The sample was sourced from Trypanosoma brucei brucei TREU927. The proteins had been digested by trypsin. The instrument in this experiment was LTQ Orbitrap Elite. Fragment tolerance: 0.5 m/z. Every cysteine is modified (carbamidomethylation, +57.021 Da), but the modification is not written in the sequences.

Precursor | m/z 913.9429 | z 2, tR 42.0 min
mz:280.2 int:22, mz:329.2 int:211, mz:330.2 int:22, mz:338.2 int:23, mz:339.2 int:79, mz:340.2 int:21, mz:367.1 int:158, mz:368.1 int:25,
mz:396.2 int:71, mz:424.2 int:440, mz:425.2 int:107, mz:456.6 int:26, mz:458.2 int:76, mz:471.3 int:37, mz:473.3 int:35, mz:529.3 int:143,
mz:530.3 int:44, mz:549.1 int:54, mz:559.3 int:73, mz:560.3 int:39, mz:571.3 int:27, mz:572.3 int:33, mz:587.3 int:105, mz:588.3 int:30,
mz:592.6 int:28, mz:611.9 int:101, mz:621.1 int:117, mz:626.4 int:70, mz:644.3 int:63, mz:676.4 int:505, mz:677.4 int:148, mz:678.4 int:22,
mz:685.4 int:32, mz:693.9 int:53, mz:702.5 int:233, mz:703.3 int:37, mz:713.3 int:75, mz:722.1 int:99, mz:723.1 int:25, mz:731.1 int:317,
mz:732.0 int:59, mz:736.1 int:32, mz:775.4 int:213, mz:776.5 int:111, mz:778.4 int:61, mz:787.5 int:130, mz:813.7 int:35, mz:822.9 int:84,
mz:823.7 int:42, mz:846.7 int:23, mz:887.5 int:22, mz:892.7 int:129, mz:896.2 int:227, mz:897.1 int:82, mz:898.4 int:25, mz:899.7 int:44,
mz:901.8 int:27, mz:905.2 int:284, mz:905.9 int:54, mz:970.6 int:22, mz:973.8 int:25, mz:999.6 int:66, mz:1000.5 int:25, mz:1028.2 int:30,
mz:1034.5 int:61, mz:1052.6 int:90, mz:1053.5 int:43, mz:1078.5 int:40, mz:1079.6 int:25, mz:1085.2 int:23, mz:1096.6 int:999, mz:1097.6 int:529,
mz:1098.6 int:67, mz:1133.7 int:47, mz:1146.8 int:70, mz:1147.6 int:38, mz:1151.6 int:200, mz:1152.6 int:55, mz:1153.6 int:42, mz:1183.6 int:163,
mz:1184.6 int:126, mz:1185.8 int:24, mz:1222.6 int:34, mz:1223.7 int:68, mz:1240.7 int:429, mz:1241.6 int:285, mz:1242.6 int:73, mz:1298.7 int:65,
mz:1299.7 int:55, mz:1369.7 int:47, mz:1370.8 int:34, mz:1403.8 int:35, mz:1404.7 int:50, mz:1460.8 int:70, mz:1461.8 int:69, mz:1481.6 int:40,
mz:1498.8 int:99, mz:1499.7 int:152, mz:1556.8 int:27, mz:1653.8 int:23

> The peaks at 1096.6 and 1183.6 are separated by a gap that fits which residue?
Difference 87.0, in line with serine (S) (residue mass 87.0).

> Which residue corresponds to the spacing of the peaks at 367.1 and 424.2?
Taking the difference yields 57.1, in agreement with glycine (G), residue mass 57.0.

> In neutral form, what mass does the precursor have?
It is 1825.871 Da, since (m/z − 1.00728) × 2 gives that value.

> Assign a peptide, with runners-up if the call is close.
[Gln->pyro-Glu]-QAALGYGSPSHVFAEGPR - confident, 99%

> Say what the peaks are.
329.2: y3; 339.2: a4; 367.1: b4; 368.1: b4 M+1; 396.2: a5; 424.2: b5; 425.2: b5 M+1; 458.2: y4; 529.3: y5; 530.3: y5 M+1; 559.3: a6; 587.3: b6; 588.3: b6 M+1; 611.9: y12-H2O²⁺; 621.1: y12²⁺; 626.4: b7-H2O; 644.3: b7; 676.4: y6; 677.4: y6 M+1; 702.5: y13²⁺; 713.3: b8-H2O; 722.1: y14-H2O²⁺; 731.1: y14²⁺; 775.4: y7; 776.5: y7 M+1; 787.5: y15²⁺; 822.9: y16²⁺; 887.5: a10; 898.4: b10-NH3; 905.2: precursor-H2O²⁺; 999.6: y9; 1000.5: y9 M+1; 1034.5: b11-H2O; 1052.6: b11; 1053.5: b11 M+1; 1078.5: y10-H2O; 1096.6: y10; 1097.6: y10 M+1; 1151.6: b12; 1152.6: b12 M+1; 1183.6: y11; 1184.6: y11 M+1; 1222.6: y12-H2O; 1223.7: y12-NH3; 1240.7: y12; 1241.6: y12 M+1; 1298.7: b13; 1299.7: b13 M+1; 1369.7: b14; 1370.8: b14 M+1; 1403.8: y13; 1460.8: y14; 1461.8: y14 M+1; 1481.6: b15-NH3; 1498.8: b15; 1556.8: y15-NH3

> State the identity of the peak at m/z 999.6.
For m/z 999.6, the assignment is y9: the last 9 residues (SHVFAEGPR), charge 1+.

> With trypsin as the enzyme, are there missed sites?
It has none.

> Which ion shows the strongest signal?
m/z 1096.6 is labelled y10, which refers to the last 10 residues (PSHVFAEGPR), charge 1+.